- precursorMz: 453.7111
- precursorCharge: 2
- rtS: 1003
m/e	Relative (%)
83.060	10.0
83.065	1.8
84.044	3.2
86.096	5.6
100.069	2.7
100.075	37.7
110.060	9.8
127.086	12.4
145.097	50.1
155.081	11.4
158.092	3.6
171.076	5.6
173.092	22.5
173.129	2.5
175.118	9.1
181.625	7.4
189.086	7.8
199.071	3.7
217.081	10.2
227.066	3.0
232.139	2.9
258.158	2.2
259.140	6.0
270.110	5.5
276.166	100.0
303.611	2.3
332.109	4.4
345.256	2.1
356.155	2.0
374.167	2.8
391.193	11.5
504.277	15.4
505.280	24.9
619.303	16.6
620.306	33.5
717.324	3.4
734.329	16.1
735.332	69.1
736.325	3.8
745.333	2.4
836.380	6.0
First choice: ATDDLDTR
Conf.: secure, 99%
Mods: none
Molecular formula: C35H59N11O17
Monoisotopic mass: 905.4090 Da
Intensity explained: 55%
Observed mass: 905.408 Da
Order taken from the database: A1-T2
Fragment ions: 175.118 (y1); 276.166 (y2); 391.193 (y3); 504.277 (y4); 619.303 (y5); 734.329 (y6); 173.092 (b2); 158.092 (y1-17); 258.158 (y2-18); 259.140 (y2-17); 374.167 (y3-17); 155.081 (b2-18); 270.110 (b3-18); 145.097 (a2); 189.086 (internal TD-28); 199.071 (internal TD-18); 217.081 (internal TD); 332.109 (internal TDD); 86.096 (immonium L/I)

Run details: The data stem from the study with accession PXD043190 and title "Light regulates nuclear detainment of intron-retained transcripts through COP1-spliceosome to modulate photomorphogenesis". Material from Arabidopsis thaliana was analysed. Conditions of this sample: genotype: DCS3 overexpression (HA tag); treatment: immunoprecipitation bait DCS3 (HA tag). Protease: trypsin. Measured on Orbitrap Fusion (HCD).